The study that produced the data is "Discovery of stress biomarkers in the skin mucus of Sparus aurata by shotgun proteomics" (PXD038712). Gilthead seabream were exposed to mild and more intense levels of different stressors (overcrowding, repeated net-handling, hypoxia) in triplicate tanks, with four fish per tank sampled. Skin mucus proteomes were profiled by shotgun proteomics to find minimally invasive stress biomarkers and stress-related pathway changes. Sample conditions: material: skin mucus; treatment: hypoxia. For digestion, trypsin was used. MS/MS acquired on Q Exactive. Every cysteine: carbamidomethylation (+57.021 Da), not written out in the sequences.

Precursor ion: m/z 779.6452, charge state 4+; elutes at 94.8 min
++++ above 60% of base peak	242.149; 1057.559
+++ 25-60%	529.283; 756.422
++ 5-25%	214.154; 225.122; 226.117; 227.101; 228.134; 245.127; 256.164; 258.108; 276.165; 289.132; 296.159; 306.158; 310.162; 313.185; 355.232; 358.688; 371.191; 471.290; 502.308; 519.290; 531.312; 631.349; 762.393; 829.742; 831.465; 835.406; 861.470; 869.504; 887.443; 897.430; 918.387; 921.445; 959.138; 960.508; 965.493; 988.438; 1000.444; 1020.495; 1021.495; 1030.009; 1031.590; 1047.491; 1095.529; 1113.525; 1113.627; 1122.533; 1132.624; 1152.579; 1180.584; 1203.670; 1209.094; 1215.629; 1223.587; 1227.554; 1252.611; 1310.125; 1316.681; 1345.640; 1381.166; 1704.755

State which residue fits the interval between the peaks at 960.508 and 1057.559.
Gap of 97.051 observed, consistent with residue mass 97.053 for proline (P).

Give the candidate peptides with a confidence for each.
IQIAADSGGLMERPCSLTGTPESIEQAKR
Certainty: very high

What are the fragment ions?
502.308 (y4); 631.349 (y5 +E); 831.465 (y7 +SI); 960.508 (y8 +E); 1057.559 (y9 +P); 529.283 (y9(2+)); 1215.629 (y11 +GT); 1316.681 (y12 +T); 887.443 (y16(2+)); 965.493 (y17(2+) +R); 1095.529 (y19(2+) +ME); 1180.584 (y21(2+) +GL); 1209.094 (y22(2+) +G); 1252.611 (y23(2+) +S); 835.406 (y23(3+)); 1310.125 (y24(2+) +D); 1345.640 (y25(2+) +A); 897.430 (y25(3+)); 1381.166 (y26(2+) +A); 242.149 (b2 +IQ); 355.232 (b3 +I); 225.122 (b2-NH3); 214.154 (a2); 227.101 (int(PE)); 228.134 (int(GGL)); 256.164 (int(IAA)); 258.108 (int(EQ)); 313.185 (int(QIA)); 371.191 (int(IEQ))

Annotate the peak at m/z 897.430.
m/z 897.430 is due to y25(3+), that is, the last 25 residues (ADSGGLMERPCSLTGTPESIEQAKR), charge 3+.